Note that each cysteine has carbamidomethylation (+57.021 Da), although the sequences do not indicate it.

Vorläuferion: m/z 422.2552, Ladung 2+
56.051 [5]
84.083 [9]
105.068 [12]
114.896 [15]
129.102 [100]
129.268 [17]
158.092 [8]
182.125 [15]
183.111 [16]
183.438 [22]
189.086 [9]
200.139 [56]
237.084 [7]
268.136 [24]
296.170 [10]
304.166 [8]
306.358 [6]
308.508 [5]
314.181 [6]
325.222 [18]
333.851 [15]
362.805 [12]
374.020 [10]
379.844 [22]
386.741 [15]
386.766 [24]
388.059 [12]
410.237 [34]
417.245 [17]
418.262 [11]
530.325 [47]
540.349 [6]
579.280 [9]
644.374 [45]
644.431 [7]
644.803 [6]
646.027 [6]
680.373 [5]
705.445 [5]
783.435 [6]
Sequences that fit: {"AKNLIER": "very strong, 99%"}
Monoisotopic mass: 842.4974 Da
Error: -1.8 ppm
Matched intensity: 42%
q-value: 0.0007
Source protein: Zona pellucida binding protein (ZPBP, A0A3Q2GWC0)
Position in protein: 394-400
Species: Equus caballus
Precursor neutral mass: 842.496 Da
Peak labels:
56.051 [5] "unknown"
84.083 [9] "unknown"
105.068 [12] "unknown"
114.896 [15] "unknown"
129.102 [100] "unknown"
129.268 [17] "unknown"
158.092 [8] "y1-NH3"
182.125 [15] "b2-H2O"
183.111 [16] "b2-NH3"
183.438 [22] "unknown"
189.086 [9] "unknown"
200.139 [56] "b2"
237.084 [7] "unknown"
268.136 [24] "unknown"
296.170 [10] "b3-H2O"
304.166 [8] "y2"
306.358 [6] "unknown"
308.508 [5] "unknown"
314.181 [6] "b3"
325.222 [18] "unknown"
333.851 [15] "unknown"
362.805 [12] "unknown"
374.020 [10] "unknown"
379.844 [22] "unknown"
386.741 [15] "y6++"
386.766 [24] "unknown"
388.059 [12] "unknown"
410.237 [34] "b4-NH3"
417.245 [17] "y3"
418.262 [11] "unknown"
530.325 [47] "y4"
540.349 [6] "b5"
579.280 [9] "unknown"
644.374 [45] "y5"
644.431 [7] "unknown"
644.803 [6] "unknown"
646.027 [6] "unknown"
680.373 [5] "unknown"
705.445 [5] "unknown"
783.435 [6] "unknown"

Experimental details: This sample is of Equus caballus origin. Proteins were cut into peptides with trypsin. MS2 fragmentation method: CID.